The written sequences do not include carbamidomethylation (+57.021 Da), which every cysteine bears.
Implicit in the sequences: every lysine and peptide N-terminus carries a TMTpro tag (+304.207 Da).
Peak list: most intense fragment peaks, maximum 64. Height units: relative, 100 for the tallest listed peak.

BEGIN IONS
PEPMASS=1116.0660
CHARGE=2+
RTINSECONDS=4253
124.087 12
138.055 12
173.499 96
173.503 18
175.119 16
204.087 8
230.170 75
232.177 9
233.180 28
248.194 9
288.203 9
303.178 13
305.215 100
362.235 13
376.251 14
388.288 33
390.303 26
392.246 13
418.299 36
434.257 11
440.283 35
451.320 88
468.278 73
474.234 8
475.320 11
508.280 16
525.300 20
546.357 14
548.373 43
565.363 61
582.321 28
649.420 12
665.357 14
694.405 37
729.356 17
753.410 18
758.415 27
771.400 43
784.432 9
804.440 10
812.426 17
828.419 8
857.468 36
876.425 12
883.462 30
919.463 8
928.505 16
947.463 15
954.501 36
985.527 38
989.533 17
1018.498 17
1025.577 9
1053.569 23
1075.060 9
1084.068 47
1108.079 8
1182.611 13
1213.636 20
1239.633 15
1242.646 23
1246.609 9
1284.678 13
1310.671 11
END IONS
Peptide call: YGGM[+15.9949]FAAVEGAYENK
Certainty: 99%
Modified residues: oxidation on M4
Chemical formula: C88[13C]14H153N19[15N]4O30S
Monoisotopic mass: 2230.1226 Da
Share of listed intensity explained: 54%
Cleavages seen: 13 of 14
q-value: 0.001
Source protein: Dihydropyrimidinase-related protein 1 (Crmp1, A0A8I6A2Y7)
Residues: 32-46
Protein's organism: Rattus norvegicus
Measured neutral mass: 2230.117 Da
Order not shown by the fragments: V8-E9
Matched peaks: 451.320: y(1) +K; 565.363: y(2) +N; 694.405: y(3) +E; 857.468: y(4) +Y; 928.505: y(5) +A; 985.527: y(6) +G; 1213.636: y(8) +VE; 1284.678: y(9) +A; 468.278: b(1) +Y; 525.300: b(2) +G; 582.321: b(3) +G; 729.356: b(4) +M[+15.9949]; 876.425: b(5) +F; 947.463: b(6) +A; 1018.498: b(7) +A; 1246.609: b(9) +VE; 665.357: b(4)-CH4SO; 812.426: b(5)-CH4SO; 883.462: b(6)-CH4SO; 954.501: b(7)-CH4SO; 1053.569: b(8)-CH4SO; 1182.611: b(9)-CH4SO; 1239.633: b(10)-CH4SO; 1310.671: b(11)-CH4SO; 440.283: a(1); 919.463: a(6); 1084.068: parent-CH4SO 2+; 305.215: cleaved tag

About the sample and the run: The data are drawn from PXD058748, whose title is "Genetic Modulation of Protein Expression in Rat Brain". organism=Rattus norvegicus. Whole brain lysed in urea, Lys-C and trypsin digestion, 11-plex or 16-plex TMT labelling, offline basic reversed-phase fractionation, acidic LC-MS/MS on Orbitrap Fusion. The sample: material: whole brain. For digestion, trypsin was used. The instrument was Orbitrap Fusion, and the fragmentation method was HCD.